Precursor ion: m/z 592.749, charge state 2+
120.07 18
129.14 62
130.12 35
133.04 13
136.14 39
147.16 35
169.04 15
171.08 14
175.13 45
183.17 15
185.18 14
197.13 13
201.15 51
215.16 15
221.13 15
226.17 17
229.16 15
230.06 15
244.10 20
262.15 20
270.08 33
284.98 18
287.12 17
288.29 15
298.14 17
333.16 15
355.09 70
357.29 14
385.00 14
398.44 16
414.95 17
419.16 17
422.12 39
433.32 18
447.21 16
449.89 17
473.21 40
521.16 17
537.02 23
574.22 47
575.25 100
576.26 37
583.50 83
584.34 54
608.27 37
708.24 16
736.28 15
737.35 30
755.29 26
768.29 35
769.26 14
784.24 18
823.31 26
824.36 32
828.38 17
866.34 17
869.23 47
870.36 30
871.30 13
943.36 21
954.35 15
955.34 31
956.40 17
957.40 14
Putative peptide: QWTC[Carbamidomethyl]SVC[Carbamidomethyl]DK with an M+1 precursor
How sure: 0.99
Residues whose order the peaks leave open: Q1-W2
Annotated peaks:
120.07 18 unknown
129.14 62 y1-H2O
130.12 35 unknown
133.04 13 unknown
136.14 39 unknown
147.16 35 y1
169.04 15 unknown
171.08 14 unknown
175.13 45 unknown
183.17 15 unknown
185.18 14 unknown
197.13 13 unknown
201.15 51 unknown
215.16 15 unknown
221.13 15 unknown
226.17 17 unknown
229.16 15 unknown
230.06 15 unknown
244.10 20 y2-H2O
262.15 20 y2
270.08 33 unknown
284.98 18 unknown
287.12 17 a2
288.29 15 unknown
298.14 17 b2-NH3
333.16 15 unknown
355.09 70 unknown
357.29 14 unknown
385.00 14 unknown
398.44 16 unknown
414.95 17 unknown
419.16 17 unknown
422.12 39 y3
433.32 18 unknown
447.21 16 unknown
449.89 17 unknown
473.21 40 unknown
521.16 17 y4
537.02 23 unknown
574.22 47 unknown
575.25 100 unknown
576.26 37 unknown
583.50 83 prec-H2O(2+)
584.34 54 unknown
608.27 37 y5
708.24 16 unknown
736.28 15 unknown
737.35 30 unknown
755.29 26 unknown
768.29 35 y6
769.26 14 y6 13C
784.24 18 unknown
823.31 26 unknown
824.36 32 unknown
828.38 17 unknown
866.34 17 unknown
869.23 47 y7
870.36 30 y7 13C
871.30 13 unknown
943.36 21 unknown
954.35 15 unknown
955.34 31 unknown
956.40 17 unknown
957.40 14 unknown

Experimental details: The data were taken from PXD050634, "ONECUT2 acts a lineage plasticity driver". The analysed material came from Homo sapiens. Myc-Trap pull-down of ONECUT2-myc, gel-enhanced in-gel tryptic digestion, 50-cm EASY-Spray C18 column, 1-h gradient, Orbitrap Fusion Lumos DDA, HCD with ion trap MS/MS. Recorded for this sample: treatment: Myc-Trap pull-down (bait ONECUT2-myc); extract: Myc-Trap immunoprecipitate, in-gel tryptic digest. Enzymatic digestion was performed using trypsin. Data acquired on Orbitrap Fusion Lumos. MS2 resolution: low (0.5 m/z tolerance).